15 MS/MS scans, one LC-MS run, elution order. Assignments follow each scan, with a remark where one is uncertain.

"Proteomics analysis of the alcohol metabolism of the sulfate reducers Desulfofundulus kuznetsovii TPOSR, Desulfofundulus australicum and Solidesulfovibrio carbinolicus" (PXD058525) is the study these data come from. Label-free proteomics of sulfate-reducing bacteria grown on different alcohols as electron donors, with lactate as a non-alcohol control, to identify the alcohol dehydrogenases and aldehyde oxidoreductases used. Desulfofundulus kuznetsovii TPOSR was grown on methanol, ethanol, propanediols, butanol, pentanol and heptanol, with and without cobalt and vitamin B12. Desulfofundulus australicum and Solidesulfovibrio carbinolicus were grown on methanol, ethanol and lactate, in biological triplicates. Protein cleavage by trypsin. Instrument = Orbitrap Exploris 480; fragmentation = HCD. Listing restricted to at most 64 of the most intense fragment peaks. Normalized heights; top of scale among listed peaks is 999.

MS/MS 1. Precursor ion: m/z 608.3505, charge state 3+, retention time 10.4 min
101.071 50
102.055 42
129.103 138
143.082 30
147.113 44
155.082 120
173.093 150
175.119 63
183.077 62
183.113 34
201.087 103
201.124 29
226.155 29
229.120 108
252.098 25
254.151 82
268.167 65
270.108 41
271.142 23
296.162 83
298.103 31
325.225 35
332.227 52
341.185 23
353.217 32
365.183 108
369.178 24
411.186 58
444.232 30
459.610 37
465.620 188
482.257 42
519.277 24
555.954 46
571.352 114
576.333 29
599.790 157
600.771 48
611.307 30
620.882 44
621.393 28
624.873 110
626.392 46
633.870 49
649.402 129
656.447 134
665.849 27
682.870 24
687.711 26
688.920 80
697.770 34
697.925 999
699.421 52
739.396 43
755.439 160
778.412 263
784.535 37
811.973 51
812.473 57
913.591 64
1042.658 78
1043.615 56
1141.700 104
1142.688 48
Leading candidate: EALDPGVVEEKPVKGKK (confident)
Precursor mass error: +5.3 ppm
Assigned peaks: y1 = 147.11; y3 = 332.23; y6 = 656.45; y7 = 784.54; y8 = 913.59; y10 = 1141.70; y10++ = 571.35; y11++ = 620.88; y12++ = 649.40; y13++ = 697.93; y14++ = 755.44; y15++ = 811.97; b2 = 201.09; y1-H2O = 129.10; y13-H2O++ = 688.92; b2-H2O = 183.08; b3-H2O = 296.16; b4-H2O = 411.19; a1 = 102.06; a2 = 173.09; PG internal = 155.08; LD-CO internal = 201.12; KP internal = 226.16; LD internal = 229.12; PGV internal = 254.15; DPG internal = 270.11; KPV internal = 325.23; PGVV internal = 353.22; DPGV internal = 369.18; PGVVEE internal = 611.31; y15++ isotope = 812.47

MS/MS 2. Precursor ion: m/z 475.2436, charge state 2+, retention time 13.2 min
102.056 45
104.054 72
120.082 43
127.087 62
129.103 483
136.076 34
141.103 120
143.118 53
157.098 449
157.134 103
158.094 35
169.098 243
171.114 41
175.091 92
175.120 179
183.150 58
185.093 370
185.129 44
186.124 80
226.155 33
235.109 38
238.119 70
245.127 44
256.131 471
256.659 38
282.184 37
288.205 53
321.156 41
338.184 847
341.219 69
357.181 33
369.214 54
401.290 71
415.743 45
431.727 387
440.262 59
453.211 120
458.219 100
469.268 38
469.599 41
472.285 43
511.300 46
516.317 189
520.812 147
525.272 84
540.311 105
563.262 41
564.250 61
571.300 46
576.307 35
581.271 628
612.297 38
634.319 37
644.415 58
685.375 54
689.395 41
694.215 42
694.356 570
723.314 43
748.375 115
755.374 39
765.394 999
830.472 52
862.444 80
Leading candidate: SPAIQDYR (confident)
Precursor mass error: +6.5 ppm
Assigned peaks: y1 = 175.12; y2 = 338.18; y3 = 453.21; y4 = 581.27; y5 = 694.36; y6 = 765.39; y7 = 862.44; y7++ = 431.73; b2 = 185.09; b3 = 256.13; b4 = 369.21; b6 = 612.30; y1-NH3 = 158.09; y2-NH3 = 321.16; y4-H2O = 563.26; y4-NH3 = 564.25; b3-H2O = 238.12; a2 = 157.10; a4 = 341.22; PA-CO internal = 141.10; AI-CO internal = 157.13; PA internal = 169.10; AI internal = 185.13; PAI internal = 282.18; IQD internal = 357.18; PAIQD internal = 525.27; immonium Y = 136.08

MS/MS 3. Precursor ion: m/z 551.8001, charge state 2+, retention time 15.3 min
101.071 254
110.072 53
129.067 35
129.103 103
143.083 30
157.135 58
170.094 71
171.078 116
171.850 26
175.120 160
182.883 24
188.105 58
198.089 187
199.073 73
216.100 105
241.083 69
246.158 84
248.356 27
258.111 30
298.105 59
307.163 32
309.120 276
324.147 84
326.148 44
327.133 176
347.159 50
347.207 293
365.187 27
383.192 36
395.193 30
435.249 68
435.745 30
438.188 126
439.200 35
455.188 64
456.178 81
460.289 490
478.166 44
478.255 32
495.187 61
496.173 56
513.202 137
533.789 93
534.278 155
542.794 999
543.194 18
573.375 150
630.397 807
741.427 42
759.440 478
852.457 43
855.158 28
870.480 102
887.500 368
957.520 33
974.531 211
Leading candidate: QSQEGLLTAR (confident)
Precursor mass error: +7.1 ppm
Assigned peaks: y1 = 175.12; y2 = 246.16; y3 = 347.21; y4 = 460.29; y5 = 573.38; y6 = 630.40; y7 = 759.44; y8 = 887.50; y9 = 974.53; b2 = 216.10; y7-H2O = 741.43; y8-NH3 = 870.48; y8-H2O++ = 435.25; y8-NH3++ = 435.75; b2-H2O = 198.09; b2-NH3 = 199.07; b3-H2O = 326.15; b3-NH3 = 327.13; b4-H2O = 455.19; b4-NH3 = 456.18; b5-NH3 = 513.20; a1 = 101.07; a2 = 188.11; precursor-H2O++ = 542.79; QE internal = 258.11

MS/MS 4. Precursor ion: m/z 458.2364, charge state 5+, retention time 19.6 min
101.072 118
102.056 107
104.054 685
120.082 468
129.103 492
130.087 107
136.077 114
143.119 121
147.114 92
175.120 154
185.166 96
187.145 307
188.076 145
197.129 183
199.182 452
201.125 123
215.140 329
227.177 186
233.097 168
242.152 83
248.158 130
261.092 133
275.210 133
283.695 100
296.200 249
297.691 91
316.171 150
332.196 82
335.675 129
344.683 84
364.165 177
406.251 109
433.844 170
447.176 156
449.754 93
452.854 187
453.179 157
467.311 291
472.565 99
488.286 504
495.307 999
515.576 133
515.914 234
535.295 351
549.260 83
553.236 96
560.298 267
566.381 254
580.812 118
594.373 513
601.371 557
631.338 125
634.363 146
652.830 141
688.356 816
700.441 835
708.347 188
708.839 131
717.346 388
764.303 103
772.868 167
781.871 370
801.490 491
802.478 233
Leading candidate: LRPGAVMEEGSHAGNFVEMKK (confident)
Precursor mass error: +9.0 ppm
Assigned peaks: y1 = 147.11; y2 = 275.21; y3 = 406.25; y4 = 535.30; y5 = 634.36; y12++ = 652.83; y13++ = 717.35; y14++ = 781.87; b5 = 495.31; b5++ = 248.16; b6 = 594.37; b6++ = 297.69; y1-H2O = 129.10; y1-NH3 = 130.09; y13-H2O++ = 708.35; y13-NH3++ = 708.84; y14-H2O++ = 772.87; b3-H2O++ = 175.12; a5 = 467.31; a6 = 566.38; immonium E = 102.06; immonium M = 104.05; immonium F = 120.08
Probably co-isolated: ITVLGVQGK [z=2] - b2 = 215.14; y3 = 332.20; y5 = 488.29; y6 = 601.37; y7 = 700.44; y8 = 801.49

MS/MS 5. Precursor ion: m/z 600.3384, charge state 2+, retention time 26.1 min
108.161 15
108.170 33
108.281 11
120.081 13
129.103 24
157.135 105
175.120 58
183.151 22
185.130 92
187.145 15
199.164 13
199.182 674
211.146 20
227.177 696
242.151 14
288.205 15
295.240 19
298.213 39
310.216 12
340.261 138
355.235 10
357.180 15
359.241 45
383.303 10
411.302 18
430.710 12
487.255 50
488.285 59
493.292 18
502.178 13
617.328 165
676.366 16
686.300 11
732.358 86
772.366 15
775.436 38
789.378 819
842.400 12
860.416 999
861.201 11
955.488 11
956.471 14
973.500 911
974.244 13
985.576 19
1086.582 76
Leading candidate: LLLAGDEEALR (confident)
Precursor mass error: +5.4 ppm
Assigned peaks: y1 = 175.12; y2 = 288.21; y3 = 359.24; y4 = 488.29; y5 = 617.33; y6 = 732.36; y7 = 789.38; y8 = 860.42; y8++ = 430.71; y9 = 973.50; y9++ = 487.26; y10 = 1086.58; b2 = 227.18; b3 = 340.26; b4 = 411.30; y8-H2O = 842.40; y9-H2O = 955.49; y9-NH3 = 956.47; a2 = 199.18; a4 = 383.30; LA-CO internal = 157.14; LA internal = 185.13; LAG internal = 242.15; LLA internal = 298.21; LLAG internal = 355.24; LAGD internal = 357.18

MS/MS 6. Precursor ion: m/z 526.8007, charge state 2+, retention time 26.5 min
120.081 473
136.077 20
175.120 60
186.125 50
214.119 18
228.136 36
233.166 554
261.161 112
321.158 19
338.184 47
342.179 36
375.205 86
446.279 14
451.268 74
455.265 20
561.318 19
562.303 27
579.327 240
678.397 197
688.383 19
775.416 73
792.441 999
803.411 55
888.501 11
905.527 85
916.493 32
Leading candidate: FINVQIYR (confident)
Precursor mass error: +5.1 ppm
Assigned peaks: y1 = 175.12; y2 = 338.18; y3 = 451.27; y4 = 579.33; y5 = 678.40; y6 = 792.44; y7 = 905.53; b2 = 261.16; b3 = 375.21; y2-NH3 = 321.16; y4-H2O = 561.32; y4-NH3 = 562.30; y6-NH3 = 775.42; y7-NH3 = 888.50; a2 = 233.17; NV-CO internal = 186.13; NV internal = 214.12; IN internal = 228.14; NVQ internal = 342.18; INVQ internal = 455.27; immonium F = 120.08; immonium Y = 136.08

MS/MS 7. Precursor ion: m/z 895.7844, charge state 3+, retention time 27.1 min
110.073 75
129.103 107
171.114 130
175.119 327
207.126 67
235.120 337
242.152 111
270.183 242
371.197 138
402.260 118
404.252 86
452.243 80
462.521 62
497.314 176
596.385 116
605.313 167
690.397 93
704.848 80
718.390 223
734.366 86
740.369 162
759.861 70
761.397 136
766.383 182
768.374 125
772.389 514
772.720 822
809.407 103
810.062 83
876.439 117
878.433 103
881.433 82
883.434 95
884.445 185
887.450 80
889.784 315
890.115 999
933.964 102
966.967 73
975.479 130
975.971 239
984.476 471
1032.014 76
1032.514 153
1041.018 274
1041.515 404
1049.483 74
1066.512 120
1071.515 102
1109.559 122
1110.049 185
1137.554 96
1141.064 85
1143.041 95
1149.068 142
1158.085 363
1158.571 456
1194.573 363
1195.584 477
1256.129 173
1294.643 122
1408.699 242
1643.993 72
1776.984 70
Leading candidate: AGLEPHITTMVGYPWETREDARR (confident)
Precursor mass error: +6.9 ppm
Assigned peaks: y1 = 175.12; y3 = 402.26; y7++ = 452.24; y8 = 1032.51; y12++ = 768.37; y14++ = 883.43; y15++ = 933.96; y16++ = 984.48; y17++ = 1041.02; y18++ = 1109.56; y19++ = 1158.09; b3 = 242.15; b4 = 371.20; b6 = 605.31; b7 = 718.39; b14++ = 734.37; b22++ = 1256.13; y12-NH3++ = 759.86; y13-NH3++ = 809.41; y16-H2O++ = 975.48; y16-NH3++ = 975.97; y17-H2O++ = 1032.01; y19-H2O++ = 1149.07; a7 = 690.40; precursor-H2O+++ = 889.78; precursor-NH3+++ = 890.12; GL internal = 171.11; PH-CO internal = 207.13; PH internal = 235.12; immonium H = 110.07; y17++ isotope = 1041.52

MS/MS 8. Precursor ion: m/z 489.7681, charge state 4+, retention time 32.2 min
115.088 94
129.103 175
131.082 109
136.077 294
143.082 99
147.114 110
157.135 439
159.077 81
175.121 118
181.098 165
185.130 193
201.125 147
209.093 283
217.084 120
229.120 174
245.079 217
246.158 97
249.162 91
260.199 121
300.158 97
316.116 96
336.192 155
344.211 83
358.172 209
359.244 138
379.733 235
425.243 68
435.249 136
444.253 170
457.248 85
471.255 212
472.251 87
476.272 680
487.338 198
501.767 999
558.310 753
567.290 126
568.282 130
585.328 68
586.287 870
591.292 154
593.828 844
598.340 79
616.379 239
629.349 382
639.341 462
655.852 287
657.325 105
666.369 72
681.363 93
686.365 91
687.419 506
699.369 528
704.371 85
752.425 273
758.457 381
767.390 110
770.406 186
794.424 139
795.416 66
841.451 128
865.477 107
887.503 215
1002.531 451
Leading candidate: GGKDIDLAALDEAAEKLAR (confident)
Precursor mass error: +5.6 ppm
Assigned peaks: y1 = 175.12; y2 = 246.16; y3 = 359.24; y4 = 487.34; y5 = 616.38; y6 = 687.42; y6++ = 344.21; y7 = 758.46; y7++ = 379.73; y8 = 887.50; y8++ = 444.25; y9 = 1002.53; y9++ = 501.77; y10++ = 558.31; y11++ = 593.83; y12++ = 629.35; b4 = 358.17; b5 = 471.26; b6 = 586.29; b7 = 699.37; b8 = 770.41; b9 = 841.45; y8-H2O++ = 435.25; b6-H2O = 568.28; b7-H2O = 681.36; b12-NH3++ = 591.29; AA-CO internal = 115.09; AA internal = 143.08; LA-CO internal = 157.14; LA internal = 185.13; DI-CO internal = 201.13; DE-CO internal = 217.08; DI internal = 229.12; DE internal = 245.08; DLA internal = 300.16; DEA internal = 316.12

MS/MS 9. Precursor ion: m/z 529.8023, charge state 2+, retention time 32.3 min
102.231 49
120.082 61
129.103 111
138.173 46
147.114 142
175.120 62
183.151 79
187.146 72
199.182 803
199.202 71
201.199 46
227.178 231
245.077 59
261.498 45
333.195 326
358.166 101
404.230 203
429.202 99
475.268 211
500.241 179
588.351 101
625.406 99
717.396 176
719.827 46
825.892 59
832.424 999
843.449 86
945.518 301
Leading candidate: LLDELAAWK (confident)
Precursor mass error: +8.7 ppm
Assigned peaks: y1 = 147.11; y2 = 333.20; y3 = 404.23; y4 = 475.27; y5 = 588.35; y6 = 717.40; y7 = 832.42; y8 = 945.52; b2 = 227.18; y1-H2O = 129.10; a2 = 199.18; DE internal = 245.08; LDE internal = 358.17; DELA internal = 429.20

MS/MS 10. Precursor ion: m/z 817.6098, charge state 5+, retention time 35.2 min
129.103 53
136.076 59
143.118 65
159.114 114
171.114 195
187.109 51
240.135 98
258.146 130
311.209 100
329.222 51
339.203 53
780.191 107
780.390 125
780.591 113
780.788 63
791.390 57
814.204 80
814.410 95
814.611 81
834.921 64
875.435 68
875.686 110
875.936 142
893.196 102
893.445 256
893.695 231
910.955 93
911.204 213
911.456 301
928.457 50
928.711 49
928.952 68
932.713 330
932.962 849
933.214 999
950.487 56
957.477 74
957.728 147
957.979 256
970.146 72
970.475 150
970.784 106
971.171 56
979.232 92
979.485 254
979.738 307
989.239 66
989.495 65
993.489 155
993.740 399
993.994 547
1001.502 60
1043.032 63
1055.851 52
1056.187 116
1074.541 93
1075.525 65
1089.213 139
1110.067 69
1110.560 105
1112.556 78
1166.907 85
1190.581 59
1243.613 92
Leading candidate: LGSVSAAYAVEKHGTQEHAFTWQEFTDRYAAAFGPLK (fairly confident)
Precursor mass error: +5.2 ppm
Assigned peaks: y16++ = 950.49; y18++ = 1074.54; y19++ = 1110.07; y25+++ = 970.15; y27+++ = 1055.85; y29+++ = 1112.56; y30+++ = 1166.91; y31+++ = 1190.58; b2 = 171.11; b3 = 258.15; y1-H2O = 129.10; b3-H2O = 240.14; b4-H2O = 339.20; a2 = 143.12; precursor-NH3^5 = 814.20; immonium Y = 136.08; precursor-NH3^5 isotope = 814.41; precursor-NH3^5 2nd isotope = 814.61; y25+++ isotope = 970.48; y27+++ isotope = 1056.19; y19++ isotope = 1110.56

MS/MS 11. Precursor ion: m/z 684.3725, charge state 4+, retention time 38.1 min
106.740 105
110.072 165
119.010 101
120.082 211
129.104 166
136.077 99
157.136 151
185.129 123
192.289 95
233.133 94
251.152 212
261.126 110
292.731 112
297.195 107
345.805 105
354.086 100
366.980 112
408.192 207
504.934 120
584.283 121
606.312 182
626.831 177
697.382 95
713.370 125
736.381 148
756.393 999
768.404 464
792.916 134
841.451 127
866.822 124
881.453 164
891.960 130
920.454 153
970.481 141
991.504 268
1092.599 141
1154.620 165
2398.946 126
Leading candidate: ALPKGDWIAGTIPYFIAADKGGMVSR (fairly confident)
Precursor mass error: +10.8 ppm
Assigned peaks: y6 = 606.31; y9 = 920.45; y10 = 991.50; y14++ = 756.39; y17++ = 891.96; b2 = 185.13; b7 = 768.40; b11-H2O = 1092.60; a2 = 157.14; PY internal = 261.13; PYF internal = 408.19; PKGDW internal = 584.28; immonium F = 120.08; immonium Y = 136.08

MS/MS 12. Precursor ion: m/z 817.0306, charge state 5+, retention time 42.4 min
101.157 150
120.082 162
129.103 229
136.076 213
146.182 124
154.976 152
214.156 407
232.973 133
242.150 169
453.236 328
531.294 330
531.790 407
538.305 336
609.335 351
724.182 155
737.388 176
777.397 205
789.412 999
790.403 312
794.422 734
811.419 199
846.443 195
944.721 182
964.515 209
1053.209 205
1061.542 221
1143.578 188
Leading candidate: QILDVFLAEEGHLTSEELYQKVKADYPGIGQATVYR (tentative)
Assigned peaks: y4 = 538.31; y5 = 609.34; y6 = 737.39; y7 = 794.42; y9 = 964.52; y10++ = 531.29; b2 = 242.15; y7-NH3 = 777.40; b4-NH3 = 453.24; a2 = 214.16; immonium F = 120.08; immonium Y = 136.08

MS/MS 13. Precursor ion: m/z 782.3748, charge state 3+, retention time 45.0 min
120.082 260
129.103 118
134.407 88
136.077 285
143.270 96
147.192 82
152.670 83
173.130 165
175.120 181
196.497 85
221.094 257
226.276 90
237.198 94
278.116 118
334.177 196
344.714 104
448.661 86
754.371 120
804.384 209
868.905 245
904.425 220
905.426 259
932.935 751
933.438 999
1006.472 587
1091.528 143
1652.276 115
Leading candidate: YGLFGAETWTEAMREAIEDR (fairly confident)
Precursor mass error: +9.9 ppm
Assigned peaks: y1 = 175.12; y13++ = 804.38; y14++ = 868.91; y15++ = 904.43; y16++ = 932.94; y17++ = 1006.47; y19++ = 1091.53; b2 = 221.09; b3 = 334.18; immonium F = 120.08; immonium Y = 136.08; y16++ isotope = 933.44

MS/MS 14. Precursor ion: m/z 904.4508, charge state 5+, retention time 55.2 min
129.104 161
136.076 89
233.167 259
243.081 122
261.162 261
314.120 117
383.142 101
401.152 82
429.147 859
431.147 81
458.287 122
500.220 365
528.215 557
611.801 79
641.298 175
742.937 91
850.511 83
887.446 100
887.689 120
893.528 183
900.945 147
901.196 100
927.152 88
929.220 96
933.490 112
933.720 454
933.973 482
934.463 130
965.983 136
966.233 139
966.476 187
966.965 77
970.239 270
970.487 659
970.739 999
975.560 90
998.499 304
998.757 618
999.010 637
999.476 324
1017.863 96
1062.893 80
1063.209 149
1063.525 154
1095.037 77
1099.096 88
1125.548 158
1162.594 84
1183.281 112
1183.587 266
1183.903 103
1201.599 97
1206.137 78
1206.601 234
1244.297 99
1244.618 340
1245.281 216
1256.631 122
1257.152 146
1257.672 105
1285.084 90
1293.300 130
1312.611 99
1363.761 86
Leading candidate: [Gln->pyro-Glu]-QMADVIFLADNMHISAHETSEDMYSTIDLILDKIEAQAKK (fairly confident)
Precursor mass error: +8.2 ppm
Assigned peaks: y8++ = 458.29; y13++ = 742.94; y16++ = 893.53; y20++ = 1162.59; y21++ = 1206.14; y22++ = 1256.63; y28+++ = 1062.89; y32+++ = 1206.60; y33+++ = 1244.30; y34+++ = 1293.30; b2 = 243.08; b3 = 314.12; b4 = 429.15; b5 = 528.22; b6 = 641.30; y1-H2O = 129.10; a4 = 401.15; a5 = 500.22; immonium Y = 136.08

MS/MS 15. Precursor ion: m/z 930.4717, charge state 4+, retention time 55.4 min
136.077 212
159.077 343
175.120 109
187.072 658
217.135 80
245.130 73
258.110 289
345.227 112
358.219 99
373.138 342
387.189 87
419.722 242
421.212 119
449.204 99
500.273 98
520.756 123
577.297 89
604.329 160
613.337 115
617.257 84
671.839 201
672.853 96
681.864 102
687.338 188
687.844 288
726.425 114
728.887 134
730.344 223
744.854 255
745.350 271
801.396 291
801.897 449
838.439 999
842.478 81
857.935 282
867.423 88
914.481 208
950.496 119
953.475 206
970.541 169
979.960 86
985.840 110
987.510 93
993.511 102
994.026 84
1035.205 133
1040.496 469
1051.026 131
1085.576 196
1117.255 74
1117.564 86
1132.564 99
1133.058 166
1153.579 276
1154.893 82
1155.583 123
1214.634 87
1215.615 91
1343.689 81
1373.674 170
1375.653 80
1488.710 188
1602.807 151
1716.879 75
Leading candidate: DAADPFIGKAVEQLYDSALLLDGYLSDPHQMVAR (confident)
Precursor mass error: +6.1 ppm
Assigned peaks: y1 = 175.12; y3 = 345.23; y5 = 604.33; y7 = 838.44; y7++ = 419.72; y8 = 953.48; y9 = 1040.50; y9++ = 520.76; y10 = 1153.58; y10++ = 577.30; y12 = 1373.67; y12++ = 687.34; y13 = 1488.71; y13++ = 744.85; y14++ = 801.40; y15++ = 857.94; y16++ = 914.48; y18++ = 993.51; y19++ = 1051.03; y20++ = 1132.56; b2 = 187.07; b3 = 258.11; b4 = 373.14; b6 = 617.26; b7 = 730.34; b11 = 1085.58; b13++ = 671.84; b16++ = 867.42; a2 = 159.08; PF-CO internal = 217.14; PF internal = 245.13; DSAL internal = 387.19; GYLS internal = 421.21; LDGY internal = 449.20; immonium Y = 136.08; y12++ isotope = 687.84; y13++ isotope = 745.35; y14++ isotope = 801.90; y20++ isotope = 1133.06